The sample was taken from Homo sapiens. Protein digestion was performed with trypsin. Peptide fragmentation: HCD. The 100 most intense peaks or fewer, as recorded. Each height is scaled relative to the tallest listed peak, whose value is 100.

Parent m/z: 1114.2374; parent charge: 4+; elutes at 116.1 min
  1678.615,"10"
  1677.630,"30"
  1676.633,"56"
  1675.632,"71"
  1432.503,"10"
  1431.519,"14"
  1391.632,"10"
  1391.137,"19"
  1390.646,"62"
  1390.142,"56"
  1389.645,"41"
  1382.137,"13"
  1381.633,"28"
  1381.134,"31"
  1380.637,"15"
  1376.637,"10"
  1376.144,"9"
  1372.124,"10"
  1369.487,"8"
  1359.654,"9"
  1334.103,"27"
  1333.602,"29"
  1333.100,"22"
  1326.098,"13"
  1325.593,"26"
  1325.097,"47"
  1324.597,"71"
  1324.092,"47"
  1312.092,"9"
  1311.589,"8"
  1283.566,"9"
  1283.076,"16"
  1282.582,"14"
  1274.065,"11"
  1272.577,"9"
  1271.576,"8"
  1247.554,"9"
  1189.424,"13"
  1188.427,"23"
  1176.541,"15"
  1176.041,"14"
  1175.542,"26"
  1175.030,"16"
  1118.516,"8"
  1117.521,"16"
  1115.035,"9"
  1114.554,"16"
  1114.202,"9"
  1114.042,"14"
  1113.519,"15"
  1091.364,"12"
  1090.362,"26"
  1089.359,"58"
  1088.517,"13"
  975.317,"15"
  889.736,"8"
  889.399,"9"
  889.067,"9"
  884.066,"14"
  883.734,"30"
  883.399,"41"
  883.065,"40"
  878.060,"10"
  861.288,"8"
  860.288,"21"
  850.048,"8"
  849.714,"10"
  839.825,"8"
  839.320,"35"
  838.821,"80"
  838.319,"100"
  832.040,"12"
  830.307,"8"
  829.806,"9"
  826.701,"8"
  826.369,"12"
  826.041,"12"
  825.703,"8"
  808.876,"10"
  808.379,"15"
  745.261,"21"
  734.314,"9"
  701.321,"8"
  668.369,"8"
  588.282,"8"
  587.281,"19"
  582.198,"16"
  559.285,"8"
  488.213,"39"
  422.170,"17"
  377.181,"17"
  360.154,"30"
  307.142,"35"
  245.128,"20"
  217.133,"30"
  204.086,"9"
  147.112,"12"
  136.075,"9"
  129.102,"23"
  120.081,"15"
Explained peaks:
147.112,y1 +K
307.142,y2 +C(+57.02)
422.170,y3 +D
582.198,y4 +C(+57.02)
745.261,y5 +Y
860.288,y6 +D
975.317,y7 +D
1089.359,y8 +N
1188.427,y9 +V
1431.519,y11 +DQ
1675.632,y13 +PF
838.319,y13 2+
1271.576,b11
808.379,b14 2+ +ESK
1117.521,b19 2+
1175.030,b20 2+ +D
1282.582,b23 2+ +GSA
1333.100,b24 2+ +T
889.067,b24 3+
1389.645,b25 2+ +I
829.806,y13-NH3 2+
1274.065,b23-NH3 2+
1324.092,b24-H2O 2+
1380.637,b25-H2O 2+
1381.134,b25-NH3 2+
129.102,a2
217.133,internal PF-CO
245.128,internal PF
360.154,internal PFD
488.213,internal PFDQ
587.281,internal PFDQV
701.321,internal PFDQVN
734.314,internal PFTC(+57.02)LD
120.081,imm F
136.075,imm Y
588.282,internal PFDQV iso1
808.876,b14 2+ iso1
830.307,y13-NH3 2+ iso1
838.821,y13 2+ iso1
839.320,y13 2+ iso2
839.825,y13 2+ iso3
861.288,y6 iso1
889.399,b24 3+ iso1
889.736,b24 3+ iso2
1090.362,y8 iso1
1091.364,y8 iso2
1189.424,y9 iso1
1272.577,b11 iso1
1283.076,b23 2+ iso1
1324.597,b24-H2O 2+ iso1
1325.097,b24-H2O 2+ iso2
1325.593,b24-H2O 2+ iso3
1333.602,b24 2+ iso1
1334.103,b24 2+ iso2
1381.633,b25-NH3 2+ iso1
1382.137,b25-NH3 2+ iso2
1390.142,b25 2+ iso1
1390.646,b25 2+ iso2
1391.137,b25 2+ iso3
1676.633,y13 iso1
1677.630,y13 iso2
Proposed peptides:
1. GVSLTNHHFYDESKPFTC(+57.02)LDGSATIPFDQVNDDYC(+57.02)DC(+57.02)K with an M+1 precursor, 90%
Elemental formula: C192H278N50O67S3
Source protein: Glucosidase 2 subunit beta (PRKCSH, P14314)
Location: 22-59
Observed mass: 4452.920 Da (M+1 peak)
Order not fixed by the main ion series: G1-D11, E12-K14, P15-L19, G21-A23, P26-F27, D28-Q29